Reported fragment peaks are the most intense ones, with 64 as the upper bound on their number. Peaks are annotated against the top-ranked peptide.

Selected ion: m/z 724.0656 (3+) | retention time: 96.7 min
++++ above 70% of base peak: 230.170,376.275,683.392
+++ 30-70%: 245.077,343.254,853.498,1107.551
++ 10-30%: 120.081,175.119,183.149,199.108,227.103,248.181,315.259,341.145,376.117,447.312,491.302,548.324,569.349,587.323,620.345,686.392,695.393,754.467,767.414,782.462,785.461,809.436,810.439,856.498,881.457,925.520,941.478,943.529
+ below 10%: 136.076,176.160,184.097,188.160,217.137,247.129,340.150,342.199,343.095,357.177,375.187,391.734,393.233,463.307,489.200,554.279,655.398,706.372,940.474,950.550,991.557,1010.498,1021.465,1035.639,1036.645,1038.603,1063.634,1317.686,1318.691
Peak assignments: 230.170 cleaved tag; 376.275 y1; 683.392 b4; 853.498 b6; 343.254 b1; 245.077 int ED; 1107.551 y7; 491.302 y2; 782.462 b5; 620.345 y3; 341.145 int PEN; 227.103 int PE; 569.349 b3; 881.457 y5; 120.081 imm. F; 199.108 int PE-CO; 754.467 a5; 767.414 y4; 315.259 a1; 950.550 b7; 1063.634 b8; 554.279 y7^2; 1010.498 y6; 655.398 a4; 1318.691 y9 isotope; 1317.686 y9; 1035.639 a8
Sequence: [+229.1629]-LPENVAPIPENFEDK[+229.1629]
Match probability: 99%
Elemental formula: C93[13C]8H158N20[15N]2O30 | Precursor mass error: +1.2 ppm | Matched intensity: 66% | Bonds covered: 13 of 14 | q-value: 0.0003 | Measured neutral mass: 2169.175 Da

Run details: Sample from Drosophila melanogaster. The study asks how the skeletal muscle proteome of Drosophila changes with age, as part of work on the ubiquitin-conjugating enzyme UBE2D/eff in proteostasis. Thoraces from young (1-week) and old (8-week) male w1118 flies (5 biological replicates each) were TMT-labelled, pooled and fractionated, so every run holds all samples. Conditions of this sample: run type: fraction series; strain: w1118; material: thorax (skeletal muscle), male; mixed conditions: age 1 week and 8 weeks; fraction: 13. Digestion enzyme: trypsin. Acquisition details: instrument Orbitrap Fusion, fragmentation HCD.